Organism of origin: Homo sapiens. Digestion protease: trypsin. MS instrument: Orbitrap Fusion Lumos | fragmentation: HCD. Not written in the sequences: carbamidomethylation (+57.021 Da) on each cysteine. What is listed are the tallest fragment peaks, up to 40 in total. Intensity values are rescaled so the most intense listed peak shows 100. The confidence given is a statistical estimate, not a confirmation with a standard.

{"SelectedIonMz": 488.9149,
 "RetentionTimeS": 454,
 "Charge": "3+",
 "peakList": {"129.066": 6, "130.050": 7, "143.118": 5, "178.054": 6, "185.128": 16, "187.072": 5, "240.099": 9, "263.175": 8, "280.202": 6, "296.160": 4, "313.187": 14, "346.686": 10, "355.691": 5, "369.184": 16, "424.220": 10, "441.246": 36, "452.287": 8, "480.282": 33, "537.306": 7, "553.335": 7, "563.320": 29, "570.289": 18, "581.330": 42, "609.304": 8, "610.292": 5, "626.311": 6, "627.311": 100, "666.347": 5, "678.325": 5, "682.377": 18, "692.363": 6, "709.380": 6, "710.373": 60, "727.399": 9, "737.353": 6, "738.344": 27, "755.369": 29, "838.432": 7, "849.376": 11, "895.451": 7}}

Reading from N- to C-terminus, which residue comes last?
Arginine, written R.

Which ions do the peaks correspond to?
185.128 y_1 +R[Label:13C(6)15N(4)]
313.187 y_2 +Q
441.246 y_3 +Q
570.289 y_4 +E
627.311 y_5 +G
755.369 y_6 +Q
280.202 b_2 +LR[Label:13C(6)15N(4)]
480.282 b_4 +AE
581.330 b_5 +T
710.373 b_6 +E
355.691 b_6++
838.432 b_7 +Q
895.451 b_8 +G
296.160 y_2-NH3
424.220 y_3-NH3
609.304 y_5-H2O
737.353 y_6-H2O
738.344 y_6-NH3
369.184 y_6-H2O++
263.175 b_2-NH3
563.320 b_5-H2O
692.363 b_6-H2O
346.686 b_6-H2O++
452.287 a_4
553.335 a_5
682.377 a_6
187.072 int. GE

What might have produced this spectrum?
* LR[Label:13C(6)15N(4)]AETEQGEQQR[Label:13C(6)15N(4)] | 99%

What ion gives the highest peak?
Peak m/z 627.311 -> y_5: the last 5 residues (GEQQR), charge 1+.

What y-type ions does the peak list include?
y1, y2, y3, y4, y5 and y6.

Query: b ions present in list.
b2, b4, b5, b6, b7 and b8.

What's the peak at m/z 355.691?
m/z 355.691 represents b_6++, namely the first 6 residues (LRAETE), charge 2+.